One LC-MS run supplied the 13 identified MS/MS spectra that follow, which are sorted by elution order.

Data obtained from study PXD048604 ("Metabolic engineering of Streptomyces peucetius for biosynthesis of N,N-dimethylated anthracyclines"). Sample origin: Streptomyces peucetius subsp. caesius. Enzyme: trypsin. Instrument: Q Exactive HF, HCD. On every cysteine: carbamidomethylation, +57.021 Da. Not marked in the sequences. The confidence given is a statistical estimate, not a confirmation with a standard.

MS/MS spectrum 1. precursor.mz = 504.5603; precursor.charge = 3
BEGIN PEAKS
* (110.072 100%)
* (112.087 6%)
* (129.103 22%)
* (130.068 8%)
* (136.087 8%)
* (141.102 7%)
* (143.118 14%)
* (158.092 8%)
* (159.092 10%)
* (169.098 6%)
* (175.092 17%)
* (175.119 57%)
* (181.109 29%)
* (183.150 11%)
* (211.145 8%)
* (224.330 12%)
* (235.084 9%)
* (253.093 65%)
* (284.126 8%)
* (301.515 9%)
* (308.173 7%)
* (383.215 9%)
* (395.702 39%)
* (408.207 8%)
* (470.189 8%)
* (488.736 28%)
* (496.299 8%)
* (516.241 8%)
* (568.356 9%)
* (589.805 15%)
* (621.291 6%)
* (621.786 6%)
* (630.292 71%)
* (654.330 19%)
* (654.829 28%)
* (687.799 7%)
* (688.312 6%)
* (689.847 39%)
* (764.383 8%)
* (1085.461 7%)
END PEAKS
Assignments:
110.072	H immonium
112.087	R-17 immonium
141.102	internal PA-28
158.092	y1-17
159.092	W immonium
169.098	internal PA
175.119	y1
235.084	b2-18
253.093	b2
284.126	internal DPA
395.702	y6^2+
470.189	internal PADAD
488.736	y8^2+
621.291	y11-18^2+
630.292	y11^2+
687.799	y12^2+
Top candidate: HDPADADWTGRDR
ID confidence: fairly confident, 90%
Close rivals: -
Modifications: none; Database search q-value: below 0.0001

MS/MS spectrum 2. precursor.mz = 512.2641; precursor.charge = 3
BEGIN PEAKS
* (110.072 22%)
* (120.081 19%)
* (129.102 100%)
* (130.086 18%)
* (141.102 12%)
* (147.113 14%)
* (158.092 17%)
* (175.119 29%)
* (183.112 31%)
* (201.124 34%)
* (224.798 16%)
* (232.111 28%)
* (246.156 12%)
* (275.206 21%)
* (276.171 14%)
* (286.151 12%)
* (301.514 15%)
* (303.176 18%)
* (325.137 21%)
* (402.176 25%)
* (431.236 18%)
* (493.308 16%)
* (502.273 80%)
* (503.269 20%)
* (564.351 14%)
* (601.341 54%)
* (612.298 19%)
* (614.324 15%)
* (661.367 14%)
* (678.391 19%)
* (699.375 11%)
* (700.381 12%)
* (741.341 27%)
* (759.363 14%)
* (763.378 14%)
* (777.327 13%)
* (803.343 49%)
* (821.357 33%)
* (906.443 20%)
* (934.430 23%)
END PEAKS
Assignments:
110.072	H immonium
158.092	y1-17
175.119	y1
286.151	y3-17
303.176	y3
325.137	b5^2+
402.176	b7-18^2+
431.236	y4
502.273	y5
601.341	y6
803.343	b7-18
821.357	b7
906.443	a8
934.430	b8
Top candidate: (pyro)-QHDREATIVAQAGR
ID confidence: confident, 99%
Close rivals: -
Modifications: cyclisation to pyroglutamate on the N-terminus; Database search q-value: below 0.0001

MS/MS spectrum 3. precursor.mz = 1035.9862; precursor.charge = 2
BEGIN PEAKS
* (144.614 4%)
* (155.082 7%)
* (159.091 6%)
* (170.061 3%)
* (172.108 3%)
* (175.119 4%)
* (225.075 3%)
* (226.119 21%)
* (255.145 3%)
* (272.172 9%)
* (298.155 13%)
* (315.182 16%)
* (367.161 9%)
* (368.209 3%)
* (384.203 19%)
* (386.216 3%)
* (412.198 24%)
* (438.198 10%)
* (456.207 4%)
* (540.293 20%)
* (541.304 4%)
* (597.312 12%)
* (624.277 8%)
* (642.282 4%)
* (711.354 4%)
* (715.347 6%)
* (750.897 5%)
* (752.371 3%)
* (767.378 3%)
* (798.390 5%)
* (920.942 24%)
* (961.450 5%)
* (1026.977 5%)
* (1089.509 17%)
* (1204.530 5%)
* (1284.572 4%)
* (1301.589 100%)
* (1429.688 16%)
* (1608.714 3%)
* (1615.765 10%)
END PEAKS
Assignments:
155.082	internal PG
159.091	W immonium
175.119	y1
226.119	internal PGA
255.145	y2-17
272.172	y2
315.182	internal WK
367.161	b4-18
386.216	y3
412.198	internal PGAW
438.198	b5-18
456.207	b5
540.293	internal PGAWK
597.312	y5
624.277	b6-18
711.354	y6
715.347	y12^2+
752.371	b7-18
798.390	y7
920.942	y16^2+
961.450	y8
1026.977	precursor-18^2+
1089.509	y9
1204.530	y10
1284.572	y11-17
1301.589	y11
1429.688	y12
1615.765	y13
Top candidate: ETPGAWKPDQYSNPNNPR
ID confidence: confident, 99%
Close rivals: -
Modifications: none; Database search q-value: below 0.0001

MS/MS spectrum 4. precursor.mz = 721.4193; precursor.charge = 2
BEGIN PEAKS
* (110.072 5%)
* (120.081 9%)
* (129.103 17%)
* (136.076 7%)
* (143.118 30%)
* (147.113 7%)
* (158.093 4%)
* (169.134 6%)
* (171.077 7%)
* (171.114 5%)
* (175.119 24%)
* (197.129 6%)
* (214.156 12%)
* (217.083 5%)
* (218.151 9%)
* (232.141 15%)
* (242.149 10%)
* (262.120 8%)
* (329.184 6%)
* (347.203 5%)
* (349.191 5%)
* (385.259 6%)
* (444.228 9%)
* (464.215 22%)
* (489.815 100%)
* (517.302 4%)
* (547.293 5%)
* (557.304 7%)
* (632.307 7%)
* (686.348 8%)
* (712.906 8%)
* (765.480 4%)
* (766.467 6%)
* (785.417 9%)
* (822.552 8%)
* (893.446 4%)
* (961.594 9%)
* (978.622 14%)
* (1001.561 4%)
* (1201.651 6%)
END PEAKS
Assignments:
136.076	Y immonium
143.118	internal LG-28
158.093	y1-17
169.134	internal PV-28
171.114	internal LG
175.119	y1
197.129	internal PV
242.149	internal LGA
349.191	b3
385.259	y3
464.215	b4
489.815	y9^2+
712.906	precursor-17^2+
765.480	y7-17
961.594	y9-17
978.622	y9
Top candidate: KGYDPVLGARPLR
ID confidence: fairly confident, 90%
Close rivals: -
Modifications: none; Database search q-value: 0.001

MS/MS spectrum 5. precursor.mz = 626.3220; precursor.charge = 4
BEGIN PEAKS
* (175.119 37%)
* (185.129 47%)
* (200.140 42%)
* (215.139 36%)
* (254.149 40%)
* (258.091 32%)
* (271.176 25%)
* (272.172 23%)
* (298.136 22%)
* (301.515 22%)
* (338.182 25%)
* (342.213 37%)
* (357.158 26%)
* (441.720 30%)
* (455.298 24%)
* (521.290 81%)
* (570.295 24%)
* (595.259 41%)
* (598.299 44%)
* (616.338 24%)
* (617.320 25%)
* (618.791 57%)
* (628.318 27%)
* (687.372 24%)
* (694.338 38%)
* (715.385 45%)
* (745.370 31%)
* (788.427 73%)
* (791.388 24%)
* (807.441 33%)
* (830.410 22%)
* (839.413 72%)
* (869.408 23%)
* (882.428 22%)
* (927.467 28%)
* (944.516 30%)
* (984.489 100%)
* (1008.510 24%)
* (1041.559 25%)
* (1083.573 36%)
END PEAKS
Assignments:
185.129	b2
254.149	internal VGP
271.176	internal AAK
338.182	internal VTH
342.213	internal AAKA
357.158	internal PCV
455.298	b5
570.295	y5-17
694.338	internal PCVTHV
715.385	y7
807.441	b9-18
830.410	y8
839.413	y16^2+
927.467	y9
984.489	y10
1083.573	y11
Top candidate: IAAKAPDGTPCVTHVGPDGAGHFVK
ID confidence: fairly confident, 90%
Close rivals: -
Modifications: only the fixed ones; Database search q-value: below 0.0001

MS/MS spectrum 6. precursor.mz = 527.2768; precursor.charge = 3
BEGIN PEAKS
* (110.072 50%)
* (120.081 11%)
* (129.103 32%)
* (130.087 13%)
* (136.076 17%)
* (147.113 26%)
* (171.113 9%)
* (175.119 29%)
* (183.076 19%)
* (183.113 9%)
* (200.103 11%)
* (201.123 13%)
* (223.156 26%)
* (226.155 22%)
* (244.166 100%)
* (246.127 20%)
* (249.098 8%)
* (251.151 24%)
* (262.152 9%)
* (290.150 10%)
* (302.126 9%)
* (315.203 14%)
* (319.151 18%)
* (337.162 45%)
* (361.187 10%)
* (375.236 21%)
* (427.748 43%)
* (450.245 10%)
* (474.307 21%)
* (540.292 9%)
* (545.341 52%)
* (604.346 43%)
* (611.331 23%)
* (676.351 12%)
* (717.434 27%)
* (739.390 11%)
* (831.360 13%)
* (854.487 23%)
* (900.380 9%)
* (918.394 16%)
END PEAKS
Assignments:
136.076	Y immonium
175.119	y1
201.123	a2
262.152	y2
375.236	y3
474.307	y4
545.341	y5
676.351	y12^2+
831.360	b7-18
918.394	b8-18
Top candidate: EVGRYEDSVAVLSR
ID confidence: fairly confident, 90%
Close rivals: -
Modifications: none; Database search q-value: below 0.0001

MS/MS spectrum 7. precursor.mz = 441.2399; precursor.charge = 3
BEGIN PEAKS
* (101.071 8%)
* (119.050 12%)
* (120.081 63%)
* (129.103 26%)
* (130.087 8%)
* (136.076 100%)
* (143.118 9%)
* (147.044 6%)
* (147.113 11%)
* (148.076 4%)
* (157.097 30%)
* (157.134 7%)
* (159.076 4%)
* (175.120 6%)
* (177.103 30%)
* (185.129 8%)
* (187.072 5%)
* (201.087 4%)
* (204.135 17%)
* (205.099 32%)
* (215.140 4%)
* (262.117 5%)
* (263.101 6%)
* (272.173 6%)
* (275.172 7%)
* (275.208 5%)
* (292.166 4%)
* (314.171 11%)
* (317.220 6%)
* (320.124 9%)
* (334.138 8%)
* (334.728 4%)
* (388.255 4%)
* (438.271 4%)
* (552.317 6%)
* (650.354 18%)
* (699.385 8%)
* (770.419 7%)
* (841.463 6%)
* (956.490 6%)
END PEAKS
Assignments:
101.071	Q immonium
129.103	y1-18
130.087	y1-17
136.076	Y immonium
147.113	y1
157.134	a2
185.129	b2
204.135	y2
275.172	y3
314.171	b3
388.255	y4
Top candidate: LAELYSQELAGK
ID confidence: confident, 99%
Close rivals: -
Modifications: none; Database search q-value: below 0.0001
Another precursor seems to contribute: YGFDAAFNYKK, charge 3, m/z 441.89; its peaks: y2 275.208, y3 438.271, y4 552.317, y5 699.385, y6 770.419, y7 841.463, y8 956.490

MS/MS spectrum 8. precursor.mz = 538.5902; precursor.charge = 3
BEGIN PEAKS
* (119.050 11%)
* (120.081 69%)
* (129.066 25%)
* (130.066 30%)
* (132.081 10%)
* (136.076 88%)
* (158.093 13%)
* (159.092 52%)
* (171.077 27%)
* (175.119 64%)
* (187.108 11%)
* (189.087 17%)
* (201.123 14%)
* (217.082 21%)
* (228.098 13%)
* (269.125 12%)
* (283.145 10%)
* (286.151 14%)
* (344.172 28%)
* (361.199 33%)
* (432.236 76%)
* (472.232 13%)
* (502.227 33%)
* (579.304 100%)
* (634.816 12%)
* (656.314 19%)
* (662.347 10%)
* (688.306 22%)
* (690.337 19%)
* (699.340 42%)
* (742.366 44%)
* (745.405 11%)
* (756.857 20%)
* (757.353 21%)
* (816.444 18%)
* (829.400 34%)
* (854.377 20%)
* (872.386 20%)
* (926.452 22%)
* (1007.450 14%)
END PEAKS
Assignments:
120.081	F immonium
136.076	Y immonium
158.093	y1-17
159.092	W immonium
175.119	y1
189.087	a2
217.082	b2
286.151	internal ER
344.172	y2-17
361.199	y2
432.236	y3
472.232	internal ERW
502.227	b4
579.304	y4
634.816	y9^2+
688.306	b5
690.337	y10-18^2+
699.340	y10^2+
742.366	y5
756.857	y11^2+
757.353	y11^2+ isotope
829.400	y6
854.377	b7-18
872.386	b7
926.452	y7
Top candidate: TDERWPSYFAWR
ID confidence: confident, 99%
Close rivals: -
Modifications: none; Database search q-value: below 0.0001

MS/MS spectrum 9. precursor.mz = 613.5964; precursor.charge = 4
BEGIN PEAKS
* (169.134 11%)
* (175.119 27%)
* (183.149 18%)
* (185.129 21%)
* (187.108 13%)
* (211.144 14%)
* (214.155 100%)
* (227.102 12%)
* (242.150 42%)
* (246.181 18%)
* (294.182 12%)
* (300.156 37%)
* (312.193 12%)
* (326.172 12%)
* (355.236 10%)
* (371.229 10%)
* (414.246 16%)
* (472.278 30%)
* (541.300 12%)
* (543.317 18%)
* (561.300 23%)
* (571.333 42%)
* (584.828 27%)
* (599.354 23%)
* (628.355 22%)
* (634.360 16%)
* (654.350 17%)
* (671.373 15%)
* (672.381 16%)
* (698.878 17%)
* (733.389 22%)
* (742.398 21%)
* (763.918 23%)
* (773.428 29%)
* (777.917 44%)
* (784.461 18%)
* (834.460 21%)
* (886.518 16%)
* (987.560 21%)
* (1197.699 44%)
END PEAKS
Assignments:
246.181	y2
326.172	internal PEV
355.236	internal LLQ
472.278	y4
543.317	y5
584.828	b10^2+
634.360	b11^2+
654.350	y6-17
671.373	y6
698.878	b12^2+
733.389	b13-18^2+
742.398	b13^2+
777.917	b14^2+
784.461	y7
834.460	b15^2+
Top candidate: IRGNRVELTEVESALLQAPEVK
ID confidence: fairly confident, 90%
Close rivals: -
Modifications: none; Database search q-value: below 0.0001

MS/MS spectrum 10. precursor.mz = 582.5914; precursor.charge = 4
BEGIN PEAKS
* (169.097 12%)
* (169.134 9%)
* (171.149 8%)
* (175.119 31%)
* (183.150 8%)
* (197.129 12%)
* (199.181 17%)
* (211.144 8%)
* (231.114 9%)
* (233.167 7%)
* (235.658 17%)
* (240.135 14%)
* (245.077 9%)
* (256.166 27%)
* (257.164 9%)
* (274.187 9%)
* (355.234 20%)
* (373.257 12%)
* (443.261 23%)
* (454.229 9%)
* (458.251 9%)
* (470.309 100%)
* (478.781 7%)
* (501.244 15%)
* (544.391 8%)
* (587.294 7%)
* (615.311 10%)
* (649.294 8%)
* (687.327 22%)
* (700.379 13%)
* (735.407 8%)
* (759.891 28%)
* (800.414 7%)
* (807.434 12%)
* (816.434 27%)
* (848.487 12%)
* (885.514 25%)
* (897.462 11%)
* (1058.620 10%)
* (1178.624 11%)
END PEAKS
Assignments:
169.097	internal PA
169.134	internal PV-28
175.119	y1
183.150	internal LP-28
197.129	internal PV
211.144	internal LP
235.658	y4^2+
256.166	b3
257.164	y2-17
274.187	y2
355.234	b4
373.257	y3
470.309	y4
807.434	b17-18^2+
816.434	b17^2+
Top candidate: GVVVVNPANKVHGAMASLLPVVR
ID confidence: fairly confident, 90%
Close rivals: -
Modifications: none; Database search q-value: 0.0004

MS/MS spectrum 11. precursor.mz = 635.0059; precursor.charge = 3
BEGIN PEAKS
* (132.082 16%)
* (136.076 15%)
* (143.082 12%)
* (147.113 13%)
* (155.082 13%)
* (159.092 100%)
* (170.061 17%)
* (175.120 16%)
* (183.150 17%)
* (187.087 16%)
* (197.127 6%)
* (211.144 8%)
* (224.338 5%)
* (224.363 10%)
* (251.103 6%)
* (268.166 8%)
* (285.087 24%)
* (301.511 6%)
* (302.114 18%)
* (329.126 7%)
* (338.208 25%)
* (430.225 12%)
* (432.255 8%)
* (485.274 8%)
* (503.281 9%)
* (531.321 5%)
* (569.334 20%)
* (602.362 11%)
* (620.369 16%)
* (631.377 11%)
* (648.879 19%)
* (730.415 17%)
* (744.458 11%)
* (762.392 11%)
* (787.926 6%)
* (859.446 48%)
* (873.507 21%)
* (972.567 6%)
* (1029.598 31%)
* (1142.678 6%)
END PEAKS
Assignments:
136.076	Y immonium
143.082	b2
147.113	y1
155.082	internal GP
159.092	W immonium
183.150	internal PL-28
211.144	internal PL
268.166	internal GPL
302.114	internal WD
485.274	y4-18
503.281	y4
620.369	y11^2+
631.377	y5
648.879	y12^2+
730.415	y13^2+
744.458	y6
787.926	y14^2+
873.507	y7
972.567	y8
1029.598	y9
1142.678	y10
Top candidate: AAWDYGPLGVELKENIK
ID confidence: confident, 99%
Close rivals: -
Modifications: none; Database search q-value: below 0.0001

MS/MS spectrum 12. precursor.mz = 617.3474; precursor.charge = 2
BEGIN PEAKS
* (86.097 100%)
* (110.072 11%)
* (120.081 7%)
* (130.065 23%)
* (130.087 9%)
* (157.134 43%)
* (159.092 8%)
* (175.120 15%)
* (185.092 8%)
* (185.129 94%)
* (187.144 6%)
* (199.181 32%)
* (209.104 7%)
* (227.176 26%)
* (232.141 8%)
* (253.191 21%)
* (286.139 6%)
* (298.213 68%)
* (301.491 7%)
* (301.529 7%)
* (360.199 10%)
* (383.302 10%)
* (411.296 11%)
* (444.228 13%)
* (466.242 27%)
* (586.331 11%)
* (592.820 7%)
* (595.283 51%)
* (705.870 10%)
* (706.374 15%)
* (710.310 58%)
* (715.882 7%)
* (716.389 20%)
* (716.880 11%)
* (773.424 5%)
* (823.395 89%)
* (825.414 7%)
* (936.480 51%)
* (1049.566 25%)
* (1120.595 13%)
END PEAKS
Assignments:
86.097	L/I immonium
120.081	F immonium
157.134	a2
175.120	y1
185.129	b2
199.181	internal LL-28
227.176	internal LL
298.213	b3
383.302	a4
411.296	b4
466.242	y4
595.283	y5
710.310	y6
823.395	y7
936.480	y8
1049.566	y9
1120.595	y10
Top candidate: IALLLDEGSFR
ID confidence: confident, 99%
Close rivals: -
Modifications: none; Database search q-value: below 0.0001

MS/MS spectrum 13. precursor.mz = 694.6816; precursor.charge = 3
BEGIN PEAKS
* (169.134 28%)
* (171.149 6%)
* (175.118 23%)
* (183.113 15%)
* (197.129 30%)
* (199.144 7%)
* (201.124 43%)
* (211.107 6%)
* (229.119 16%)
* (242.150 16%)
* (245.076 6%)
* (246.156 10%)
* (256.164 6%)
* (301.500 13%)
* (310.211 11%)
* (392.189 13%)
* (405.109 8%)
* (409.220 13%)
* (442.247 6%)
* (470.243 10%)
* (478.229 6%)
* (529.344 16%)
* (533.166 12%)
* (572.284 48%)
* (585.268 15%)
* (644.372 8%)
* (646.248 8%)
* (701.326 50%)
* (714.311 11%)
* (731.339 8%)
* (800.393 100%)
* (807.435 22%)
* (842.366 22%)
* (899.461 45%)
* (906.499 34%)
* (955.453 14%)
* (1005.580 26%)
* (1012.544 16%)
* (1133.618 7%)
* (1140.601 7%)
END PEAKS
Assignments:
169.134	internal VP-28
171.149	internal VV-28
175.118	y1
197.129	internal VP
199.144	internal VV
201.124	a2
211.107	b2-18
229.119	b2
242.150	internal QL
245.076	internal DE
246.156	y2
310.211	internal PVI
392.189	y3-17
405.109	internal CDE
409.220	y3
470.243	internal PVIC
533.166	internal CDEQ
572.284	y4
585.268	internal PVICD
701.326	y5
714.311	internal PVICDE
800.393	y6
899.461	y7
1012.544	y8
1140.601	y9
Top candidate: EVPVICDEQLVVEYYAR
ID confidence: confident, 99%
Close rivals: -
Modifications: only the fixed ones; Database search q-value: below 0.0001